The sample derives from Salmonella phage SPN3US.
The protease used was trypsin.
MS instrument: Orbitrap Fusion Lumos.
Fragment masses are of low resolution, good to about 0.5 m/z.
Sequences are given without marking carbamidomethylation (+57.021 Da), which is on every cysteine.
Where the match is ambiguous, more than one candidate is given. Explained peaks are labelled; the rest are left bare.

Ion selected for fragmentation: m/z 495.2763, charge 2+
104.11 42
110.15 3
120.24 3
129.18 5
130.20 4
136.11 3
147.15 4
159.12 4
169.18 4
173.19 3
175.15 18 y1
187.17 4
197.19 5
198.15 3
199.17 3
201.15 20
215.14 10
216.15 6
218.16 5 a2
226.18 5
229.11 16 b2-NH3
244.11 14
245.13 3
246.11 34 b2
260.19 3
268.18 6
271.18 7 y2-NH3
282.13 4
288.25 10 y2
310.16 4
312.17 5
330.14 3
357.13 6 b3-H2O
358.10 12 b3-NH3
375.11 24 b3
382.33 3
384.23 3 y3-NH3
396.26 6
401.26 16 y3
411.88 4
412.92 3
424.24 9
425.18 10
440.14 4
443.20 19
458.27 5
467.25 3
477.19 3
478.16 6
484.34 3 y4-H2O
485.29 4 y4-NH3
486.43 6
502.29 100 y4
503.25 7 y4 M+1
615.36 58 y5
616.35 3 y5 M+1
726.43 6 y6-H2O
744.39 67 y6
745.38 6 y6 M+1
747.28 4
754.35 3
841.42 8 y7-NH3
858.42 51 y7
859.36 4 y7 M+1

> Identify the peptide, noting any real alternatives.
{"MNEITLIR": "99%"}